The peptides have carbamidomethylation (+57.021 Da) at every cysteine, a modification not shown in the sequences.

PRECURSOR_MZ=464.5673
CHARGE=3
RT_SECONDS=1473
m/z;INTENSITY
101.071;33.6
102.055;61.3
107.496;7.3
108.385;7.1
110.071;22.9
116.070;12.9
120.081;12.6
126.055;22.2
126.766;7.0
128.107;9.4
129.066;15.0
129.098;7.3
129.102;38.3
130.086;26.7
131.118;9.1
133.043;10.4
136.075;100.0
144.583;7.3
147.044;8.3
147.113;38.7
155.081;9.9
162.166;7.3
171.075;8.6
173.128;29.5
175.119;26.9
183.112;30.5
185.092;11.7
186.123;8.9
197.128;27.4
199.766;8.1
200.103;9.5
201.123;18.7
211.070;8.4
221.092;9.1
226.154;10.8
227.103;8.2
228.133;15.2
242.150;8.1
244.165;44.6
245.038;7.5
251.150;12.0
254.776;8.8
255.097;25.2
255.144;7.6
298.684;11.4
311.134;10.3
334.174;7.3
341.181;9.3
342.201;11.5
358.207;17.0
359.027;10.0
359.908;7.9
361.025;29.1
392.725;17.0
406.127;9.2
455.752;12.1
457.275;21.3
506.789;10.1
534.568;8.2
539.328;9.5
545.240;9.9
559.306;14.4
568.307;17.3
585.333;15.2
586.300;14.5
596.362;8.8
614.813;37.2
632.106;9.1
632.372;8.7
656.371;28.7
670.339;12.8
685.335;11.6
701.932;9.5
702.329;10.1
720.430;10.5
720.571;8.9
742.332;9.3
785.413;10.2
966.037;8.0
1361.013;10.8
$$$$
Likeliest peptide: YGCNLTSPARPR 99%
Modifications: only the fixed ones | Monoisotopic mass: 1390.6776 Da | Explained intensity: 20% | Bond coverage: 6 of 11 | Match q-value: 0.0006 | From protein: Ring finger protein 31 (RNF31, A0A671YEL0) | Location: 86-97 | Organism: Sparus aurata | Residues whose order the peaks leave open: C3-L5, P8-P11
Peak assignments: imm(Y) (136.08) | y11 2+ (614.81) | y1 (175.12) | y7 2+ (392.73) | y10 2+ (586.30) | y6 2+ (342.20) | y5 2+ (298.68) | imm(C(cam)) (133.04) | b2 (221.09) | y5 (596.36) | y2-NH3 (255.14)

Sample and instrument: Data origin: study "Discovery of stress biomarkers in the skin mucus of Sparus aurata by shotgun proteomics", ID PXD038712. The sample is from Sparus aurata. Experimental condition: material: skin mucus; treatment: hypoxia. The proteins were cleaved with trypsin. Measurements were performed with Q Exactive as the instrument.